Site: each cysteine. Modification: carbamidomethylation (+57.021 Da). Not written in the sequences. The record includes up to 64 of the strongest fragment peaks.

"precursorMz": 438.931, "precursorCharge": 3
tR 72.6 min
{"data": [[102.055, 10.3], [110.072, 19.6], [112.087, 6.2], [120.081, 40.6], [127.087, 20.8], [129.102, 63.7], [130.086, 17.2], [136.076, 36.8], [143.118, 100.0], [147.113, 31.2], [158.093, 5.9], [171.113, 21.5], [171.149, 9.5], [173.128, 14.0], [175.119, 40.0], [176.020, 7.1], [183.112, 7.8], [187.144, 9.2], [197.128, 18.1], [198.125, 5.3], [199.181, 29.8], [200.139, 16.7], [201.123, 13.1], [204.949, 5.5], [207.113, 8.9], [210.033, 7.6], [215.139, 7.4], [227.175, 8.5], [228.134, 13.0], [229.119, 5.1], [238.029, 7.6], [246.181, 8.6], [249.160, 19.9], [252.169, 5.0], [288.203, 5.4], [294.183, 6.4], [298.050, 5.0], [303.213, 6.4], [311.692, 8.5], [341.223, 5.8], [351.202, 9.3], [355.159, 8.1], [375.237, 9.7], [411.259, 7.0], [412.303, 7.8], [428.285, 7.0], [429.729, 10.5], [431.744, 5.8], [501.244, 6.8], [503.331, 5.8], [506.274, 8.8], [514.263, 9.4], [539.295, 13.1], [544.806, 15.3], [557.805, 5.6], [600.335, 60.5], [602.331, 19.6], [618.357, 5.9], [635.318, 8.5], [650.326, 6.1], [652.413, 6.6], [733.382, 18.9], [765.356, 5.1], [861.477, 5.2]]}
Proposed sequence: LLNLKN(+0.98)DSLRK
Reliability: secure
Molecular formula: C57H103N17O18 | Monoisotopic mass: 1313.7667 Da | Intensity explained: 25% | Source protein: Translin (TSN, Q15631) | Residues: 183-193 | Organism: Homo sapiens | Neutral mass: 1313.771 Da | Residues the ladder does not order: N3-L4, S8-L9
Fragment assignments: 147.113 is y1, 303.213 is y2, 503.331 is y4, 252.169 is y4++, 618.357 is y5, 733.382 is y6, 861.477 is y7, 544.806 is y9++, 227.175 is b2, 129.102 is y1-H2O, 130.086 is y1-NH3, 200.139 is y3-NH3++, 199.181 is a2, 112.087 is imm. R-NH3

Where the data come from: Organism of origin: Homo sapiens. Sample conditions: strain: primary erythroid progenitor (CFU-E) cells; material: whole cell lysate; clinical group: healthy donor; treatment: unstimulated, growth factor deprived; method: label-free LC-MS/MS, Q Exactive. Enzymatic digestion was performed using trypsin. Ion dissociation was performed by HCD.